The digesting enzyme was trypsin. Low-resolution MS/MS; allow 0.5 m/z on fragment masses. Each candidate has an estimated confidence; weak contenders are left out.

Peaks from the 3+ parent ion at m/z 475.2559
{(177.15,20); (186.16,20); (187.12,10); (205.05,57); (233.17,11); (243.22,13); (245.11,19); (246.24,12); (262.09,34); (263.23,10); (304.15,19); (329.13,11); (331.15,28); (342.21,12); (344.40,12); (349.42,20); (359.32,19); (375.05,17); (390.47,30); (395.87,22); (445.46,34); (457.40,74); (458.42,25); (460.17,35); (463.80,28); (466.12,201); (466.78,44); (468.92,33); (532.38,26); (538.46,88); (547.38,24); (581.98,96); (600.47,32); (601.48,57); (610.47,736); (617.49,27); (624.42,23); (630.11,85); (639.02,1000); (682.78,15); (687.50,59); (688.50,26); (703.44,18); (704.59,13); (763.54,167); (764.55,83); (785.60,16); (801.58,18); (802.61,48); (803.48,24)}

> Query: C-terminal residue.
K, that is, lysine.

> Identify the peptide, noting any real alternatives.
FGGSSVSNATQIKK [near certain, 99%]

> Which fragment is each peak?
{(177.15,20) unknown; (186.16,20) unknown; (187.12,10) unknown; (205.05,57) b_2; (233.17,11) unknown; (243.22,13) unknown; (245.11,19) unknown; (246.24,12) unknown; (262.09,34) b_3; (263.23,10) unknown; (304.15,19) unknown; (329.13,11) unknown; (331.15,28) b_4-H2O; (342.21,12) unknown; (344.40,12) unknown; (349.42,20) unknown; (359.32,19) unknown; (375.05,17) unknown; (390.47,30) unknown; (395.87,22) unknown; (445.46,34) y_8(2+); (457.40,74) unknown; (458.42,25) unknown; (460.17,35) unknown; (463.80,28) unknown; (466.12,201) unknown; (466.78,44) unknown; (468.92,33) unknown; (532.38,26) unknown; (538.46,88) y_10(2+); (547.38,24) unknown; (581.98,96) y_11(2+); (600.47,32) y_5-NH3; (601.48,57) unknown; (610.47,736) y_12(2+); (617.49,27) y_5; (624.42,23) unknown; (630.11,85) y_13-H2O(2+); (639.02,1000) y_13(2+); (682.78,15) unknown; (687.50,59) unknown; (688.50,26) unknown; (703.44,18) unknown; (704.59,13) unknown; (763.54,167) unknown; (764.55,83) unknown; (785.60,16) unknown; (801.58,18) unknown; (802.61,48) y_7; (803.48,24) y_7 iso1}

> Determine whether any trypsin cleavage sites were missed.
The sequence shows 1: after K13.

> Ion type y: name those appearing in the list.
y5, y7, y8, y10, y11, y12 and y13.

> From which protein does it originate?
Aspartokinase (thrA, A0A0H3KCK0), residues 10 to 23.

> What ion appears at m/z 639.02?
The signal at m/z 639.02 is annotated y_13(2+): the last 13 residues (GGSSVSNATQIKK), charge 2+.